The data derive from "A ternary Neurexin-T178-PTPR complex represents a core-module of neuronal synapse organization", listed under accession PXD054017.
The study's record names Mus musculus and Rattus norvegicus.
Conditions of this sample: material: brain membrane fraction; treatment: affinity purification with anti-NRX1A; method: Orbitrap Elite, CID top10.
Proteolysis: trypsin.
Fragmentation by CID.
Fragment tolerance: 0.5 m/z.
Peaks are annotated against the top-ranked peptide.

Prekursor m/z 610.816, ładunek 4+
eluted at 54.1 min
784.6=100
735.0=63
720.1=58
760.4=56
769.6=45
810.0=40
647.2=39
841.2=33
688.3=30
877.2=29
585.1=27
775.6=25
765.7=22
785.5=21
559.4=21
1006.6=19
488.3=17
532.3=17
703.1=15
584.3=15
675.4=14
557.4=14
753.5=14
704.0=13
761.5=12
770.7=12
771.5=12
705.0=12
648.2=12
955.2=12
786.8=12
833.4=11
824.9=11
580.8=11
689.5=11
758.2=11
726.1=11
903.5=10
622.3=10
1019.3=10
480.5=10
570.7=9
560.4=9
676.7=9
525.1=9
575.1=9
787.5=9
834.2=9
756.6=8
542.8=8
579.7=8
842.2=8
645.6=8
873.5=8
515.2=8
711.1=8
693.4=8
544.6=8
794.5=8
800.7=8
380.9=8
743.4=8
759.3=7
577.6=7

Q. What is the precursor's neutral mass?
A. M = (m/z − 1.00728) × 4 = 2439.235 Da.

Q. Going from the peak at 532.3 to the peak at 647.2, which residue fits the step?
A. The difference is 114.9, which corresponds to aspartate (D), residue mass 115.0.

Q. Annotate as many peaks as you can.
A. 380.9 y6(2+); 488.3 b4; 515.2 y4-NH3; 532.3 y4; 559.4 b5; 560.4 b5 M+1; 647.2 y5; 648.2 y5 M+1; 688.3 b6; 689.5 b6 M+1; 711.1 y12-H2O(2+); 720.1 y12(2+); 735.0 b13(2+); 743.4 y6-NH3; 760.4 y6; 761.5 y6 M+1; 769.6 y13(2+); 784.6 b14(2+); 833.4 y14(2+); 841.2 b15(2+); 873.5 y7; 877.2 y15(2+); 903.5 b8; 955.2 b17(2+); 1019.3 b18(2+)

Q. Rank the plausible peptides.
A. RMAEAESQVSHLEVILDQKEK (prob. 0.99)